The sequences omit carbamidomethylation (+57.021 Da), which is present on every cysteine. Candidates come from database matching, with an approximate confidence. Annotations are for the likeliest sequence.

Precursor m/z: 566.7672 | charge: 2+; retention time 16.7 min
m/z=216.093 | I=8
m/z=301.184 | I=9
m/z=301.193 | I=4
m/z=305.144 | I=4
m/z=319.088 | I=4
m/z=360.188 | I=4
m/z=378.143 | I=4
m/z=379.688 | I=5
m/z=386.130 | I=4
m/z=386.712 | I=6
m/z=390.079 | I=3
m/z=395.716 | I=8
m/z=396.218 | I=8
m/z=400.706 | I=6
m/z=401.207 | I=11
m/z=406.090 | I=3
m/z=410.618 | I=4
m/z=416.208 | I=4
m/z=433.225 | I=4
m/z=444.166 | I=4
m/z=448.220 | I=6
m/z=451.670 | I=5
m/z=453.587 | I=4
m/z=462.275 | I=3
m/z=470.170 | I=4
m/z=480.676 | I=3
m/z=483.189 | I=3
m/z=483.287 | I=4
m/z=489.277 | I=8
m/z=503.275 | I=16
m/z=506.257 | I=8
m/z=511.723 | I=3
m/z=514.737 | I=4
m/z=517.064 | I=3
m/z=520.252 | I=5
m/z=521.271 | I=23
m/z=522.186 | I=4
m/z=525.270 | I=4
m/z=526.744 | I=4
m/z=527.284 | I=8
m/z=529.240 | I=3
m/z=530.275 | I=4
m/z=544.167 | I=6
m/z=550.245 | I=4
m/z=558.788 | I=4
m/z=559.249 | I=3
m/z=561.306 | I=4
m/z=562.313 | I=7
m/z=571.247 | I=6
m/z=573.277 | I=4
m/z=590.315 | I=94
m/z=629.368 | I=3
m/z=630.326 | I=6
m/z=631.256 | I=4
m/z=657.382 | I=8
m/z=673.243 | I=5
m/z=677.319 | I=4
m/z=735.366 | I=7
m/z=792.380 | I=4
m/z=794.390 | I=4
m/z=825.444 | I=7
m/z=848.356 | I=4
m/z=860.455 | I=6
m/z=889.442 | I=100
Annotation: a2 = 216.093 | y3 = 301.184 | y4 = 448.220 | y5 = 561.306 | y6-H2O = 630.326 | y7 = 735.366 | y8 = 792.380 | y9-CH4SO = 825.444 | y9 = 889.442
Interpretation: NEPGSSIM[Oxidation]PGK [99%]
Modified residues: oxidation on M8
Theoretical neutral mass: 1131.5230 Da
Mass error: -2.8 ppm
Backbone bonds with an ion: 6 of 10
Protein: Fumarate hydratase class II (fumC, Q9A6I5)
Protein positions: 314-324
Precursor neutral mass: 1131.520 Da
Specificity: one end was not made by the enzyme
Stretches of unproven order: N1-E2, P9-K11

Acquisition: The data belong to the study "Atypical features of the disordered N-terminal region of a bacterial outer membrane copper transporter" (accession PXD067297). Taxon: Caulobacter vibrioides NA1000. Conditions of this sample: strain: NA1000; medium: PYE. Proteins were proteolysed with trypsin. MS used: timsTOF Pro.